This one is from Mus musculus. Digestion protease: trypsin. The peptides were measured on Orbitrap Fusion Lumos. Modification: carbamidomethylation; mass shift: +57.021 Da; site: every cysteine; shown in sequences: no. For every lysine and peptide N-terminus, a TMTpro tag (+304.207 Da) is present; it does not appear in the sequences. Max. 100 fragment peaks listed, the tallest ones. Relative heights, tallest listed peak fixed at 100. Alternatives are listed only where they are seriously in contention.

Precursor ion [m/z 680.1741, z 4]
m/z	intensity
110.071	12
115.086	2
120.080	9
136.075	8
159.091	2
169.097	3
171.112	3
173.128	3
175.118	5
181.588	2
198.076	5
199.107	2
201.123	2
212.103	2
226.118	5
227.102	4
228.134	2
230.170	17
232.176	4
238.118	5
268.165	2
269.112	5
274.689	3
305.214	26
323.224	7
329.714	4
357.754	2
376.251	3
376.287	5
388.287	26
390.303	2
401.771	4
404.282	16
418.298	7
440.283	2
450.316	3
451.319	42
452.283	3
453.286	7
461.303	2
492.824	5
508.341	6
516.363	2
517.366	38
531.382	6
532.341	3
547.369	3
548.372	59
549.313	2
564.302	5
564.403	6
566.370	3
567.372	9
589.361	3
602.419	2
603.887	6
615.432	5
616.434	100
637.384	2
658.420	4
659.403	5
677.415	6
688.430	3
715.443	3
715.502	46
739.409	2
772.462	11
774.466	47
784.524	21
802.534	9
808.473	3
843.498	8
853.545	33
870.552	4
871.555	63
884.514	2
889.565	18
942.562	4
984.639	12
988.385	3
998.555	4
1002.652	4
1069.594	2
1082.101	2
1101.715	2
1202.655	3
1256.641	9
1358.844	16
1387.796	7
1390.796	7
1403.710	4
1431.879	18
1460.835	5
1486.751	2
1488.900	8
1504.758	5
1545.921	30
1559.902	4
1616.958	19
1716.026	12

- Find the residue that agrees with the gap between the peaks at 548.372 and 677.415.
  The residue matching the gap of 129.043 is glutamate (E), residue mass 129.043.

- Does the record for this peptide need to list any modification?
  None to report.

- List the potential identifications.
  VLVVSSIVAGGPQKPEPK (confidence 0.99)

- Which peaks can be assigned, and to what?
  {"internal VA": 171.112, "internal SI-CO": 173.128, "internal PE-CO": 199.107, "internal SI": 201.123, "internal GGP": 212.103, "internal PQ": 226.118, "internal PE": 227.102, "internal VAG": 228.134, "y2^2": 274.689, "cleaved tag": 305.214, "a1": 376.287, "b1": 404.282, "y1": 451.319, "b2": 517.366, "y2": 548.372, "y5^2": 603.887, "b3": 616.434, "internal PQK": 658.420, "y3-H2O": 659.403, "y3": 677.415, "internal GPQK": 715.443, "b4": 715.502, "y4": 774.466, "b5-H2O": 784.524, "b5": 802.534, "b6-H2O": 871.555, "internal PQKPE": 884.514, "b6": 889.565, "b7-H2O": 984.639, "b7": 1002.652, "b8": 1101.715, "y7": 1431.879, "y8": 1488.900, "y9": 1545.921, "y10": 1616.958, "y11": 1716.026}

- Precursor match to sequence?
  Taking 680.1741 as the calculated m/z, the error equals 0.0 ppm.

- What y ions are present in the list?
  y1, y2, y3, y4, y5, y7, y8, y9, y10 and y11.

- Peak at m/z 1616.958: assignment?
  For m/z 1616.958, the assignment is y10: the last 10 residues (AGGPQKPEPK), charge 1+.